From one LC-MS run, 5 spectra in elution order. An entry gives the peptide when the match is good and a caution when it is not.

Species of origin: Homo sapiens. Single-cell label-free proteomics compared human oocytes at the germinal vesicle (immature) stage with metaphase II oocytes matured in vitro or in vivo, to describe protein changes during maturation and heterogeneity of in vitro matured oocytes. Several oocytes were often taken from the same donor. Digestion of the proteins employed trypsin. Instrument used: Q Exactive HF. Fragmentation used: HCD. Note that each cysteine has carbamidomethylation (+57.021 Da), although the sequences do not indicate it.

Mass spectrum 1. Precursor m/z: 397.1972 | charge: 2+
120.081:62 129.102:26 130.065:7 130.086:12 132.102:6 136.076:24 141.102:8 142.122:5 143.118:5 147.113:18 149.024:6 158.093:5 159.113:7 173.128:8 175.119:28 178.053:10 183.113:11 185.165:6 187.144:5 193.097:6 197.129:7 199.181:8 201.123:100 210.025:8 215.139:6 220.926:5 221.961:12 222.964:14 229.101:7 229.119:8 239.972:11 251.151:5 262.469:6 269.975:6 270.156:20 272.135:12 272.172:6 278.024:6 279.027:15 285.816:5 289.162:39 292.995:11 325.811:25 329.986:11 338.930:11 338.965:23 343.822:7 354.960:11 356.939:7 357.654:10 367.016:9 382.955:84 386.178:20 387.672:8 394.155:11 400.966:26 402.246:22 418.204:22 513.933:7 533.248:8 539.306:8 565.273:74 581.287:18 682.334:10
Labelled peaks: none made
Possible sequences: none found

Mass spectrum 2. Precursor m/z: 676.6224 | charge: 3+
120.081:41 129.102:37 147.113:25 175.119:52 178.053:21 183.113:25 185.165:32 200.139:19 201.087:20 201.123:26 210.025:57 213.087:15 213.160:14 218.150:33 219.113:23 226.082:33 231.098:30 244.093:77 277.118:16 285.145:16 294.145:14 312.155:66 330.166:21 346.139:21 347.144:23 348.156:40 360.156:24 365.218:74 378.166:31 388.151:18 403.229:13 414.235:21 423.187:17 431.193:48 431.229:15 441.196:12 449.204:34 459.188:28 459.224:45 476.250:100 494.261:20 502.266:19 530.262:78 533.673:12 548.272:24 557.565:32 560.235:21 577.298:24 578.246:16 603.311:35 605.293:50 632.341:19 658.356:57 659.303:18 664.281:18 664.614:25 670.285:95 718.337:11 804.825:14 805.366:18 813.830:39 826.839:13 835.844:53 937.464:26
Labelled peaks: none made
Possible sequences: not identified

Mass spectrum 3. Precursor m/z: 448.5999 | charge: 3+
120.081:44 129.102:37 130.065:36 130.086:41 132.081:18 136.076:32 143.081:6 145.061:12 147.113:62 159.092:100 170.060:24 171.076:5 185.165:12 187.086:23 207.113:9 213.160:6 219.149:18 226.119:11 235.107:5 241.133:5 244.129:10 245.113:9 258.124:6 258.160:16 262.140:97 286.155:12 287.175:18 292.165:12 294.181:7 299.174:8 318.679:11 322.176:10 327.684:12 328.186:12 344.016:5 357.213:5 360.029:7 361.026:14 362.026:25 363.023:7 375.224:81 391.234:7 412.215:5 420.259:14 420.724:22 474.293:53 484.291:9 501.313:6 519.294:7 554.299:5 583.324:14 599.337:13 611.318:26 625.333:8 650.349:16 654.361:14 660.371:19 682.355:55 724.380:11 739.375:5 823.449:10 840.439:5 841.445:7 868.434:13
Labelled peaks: none made
Possible sequences: unassigned

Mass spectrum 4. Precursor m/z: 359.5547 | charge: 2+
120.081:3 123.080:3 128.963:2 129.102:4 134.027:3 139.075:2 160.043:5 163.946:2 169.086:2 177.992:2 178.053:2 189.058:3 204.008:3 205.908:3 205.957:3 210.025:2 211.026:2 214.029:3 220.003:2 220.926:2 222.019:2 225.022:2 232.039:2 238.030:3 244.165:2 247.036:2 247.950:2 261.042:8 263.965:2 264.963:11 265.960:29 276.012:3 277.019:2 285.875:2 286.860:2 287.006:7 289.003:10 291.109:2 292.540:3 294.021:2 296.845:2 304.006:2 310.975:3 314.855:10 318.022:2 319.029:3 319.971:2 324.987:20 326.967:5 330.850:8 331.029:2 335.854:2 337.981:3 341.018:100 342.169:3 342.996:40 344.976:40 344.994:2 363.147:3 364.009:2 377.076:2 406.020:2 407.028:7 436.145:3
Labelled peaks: none made
Possible sequences: unassigned

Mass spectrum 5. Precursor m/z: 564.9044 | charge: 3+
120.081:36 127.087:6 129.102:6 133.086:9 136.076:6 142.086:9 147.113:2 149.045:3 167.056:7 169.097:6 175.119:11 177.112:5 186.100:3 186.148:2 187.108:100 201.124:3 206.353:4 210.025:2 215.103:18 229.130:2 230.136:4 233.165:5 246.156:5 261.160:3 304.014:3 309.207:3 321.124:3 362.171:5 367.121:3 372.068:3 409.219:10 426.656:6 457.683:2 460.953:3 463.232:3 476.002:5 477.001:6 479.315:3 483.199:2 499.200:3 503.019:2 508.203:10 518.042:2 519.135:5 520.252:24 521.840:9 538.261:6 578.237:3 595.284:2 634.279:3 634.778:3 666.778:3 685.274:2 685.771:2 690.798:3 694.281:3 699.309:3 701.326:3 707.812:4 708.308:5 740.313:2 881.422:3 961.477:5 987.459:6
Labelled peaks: none made
Possible sequences: not identified